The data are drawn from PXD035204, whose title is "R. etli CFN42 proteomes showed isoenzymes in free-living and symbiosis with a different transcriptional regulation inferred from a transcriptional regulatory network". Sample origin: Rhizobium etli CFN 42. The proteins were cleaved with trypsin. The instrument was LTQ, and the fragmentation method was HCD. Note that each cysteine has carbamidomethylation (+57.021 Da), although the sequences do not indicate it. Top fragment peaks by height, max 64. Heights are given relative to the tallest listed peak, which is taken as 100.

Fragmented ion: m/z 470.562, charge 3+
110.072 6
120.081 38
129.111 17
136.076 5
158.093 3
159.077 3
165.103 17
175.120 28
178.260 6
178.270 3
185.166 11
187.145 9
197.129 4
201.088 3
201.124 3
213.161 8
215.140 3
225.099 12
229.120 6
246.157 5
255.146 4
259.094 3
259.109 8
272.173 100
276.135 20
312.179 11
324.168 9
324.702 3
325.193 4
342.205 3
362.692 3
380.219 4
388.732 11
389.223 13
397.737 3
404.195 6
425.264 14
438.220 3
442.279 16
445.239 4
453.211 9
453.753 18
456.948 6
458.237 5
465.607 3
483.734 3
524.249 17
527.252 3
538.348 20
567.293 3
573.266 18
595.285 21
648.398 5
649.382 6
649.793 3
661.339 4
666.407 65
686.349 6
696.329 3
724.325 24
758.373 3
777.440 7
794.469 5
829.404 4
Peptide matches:
* SHVEAAELDADPR (prob. 0.99)
PTMs: none | Formula: C58H92N18O23 | Explained intensity: 39% | Bond coverage: 10 of 12 | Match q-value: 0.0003 | Protein: Xylulose kinase (xylBch, Q2K432) | Protein positions: 103-115 | Order not fixed by the main ion series: S1-H2, A10-D11
Fragment assignments:
110.072 → H immonium
158.093 → y1-NH3
175.120 → y1
225.099 → b2
255.146 → y2-NH3
272.173 → y2
324.168 → b3
453.211 → b4
458.237 → y4
524.249 → b5
567.293 → a6
573.266 → y5
595.285 → b6
686.349 → y6
696.329 → a7
724.325 → b7
Another precursor seems to contribute: FQQLLHR, 2+, precursor 471.27. Ions: b2 276.135, y2 312.179, b3 404.195, y3 425.264, y4 538.348, y5 666.407, y6 794.469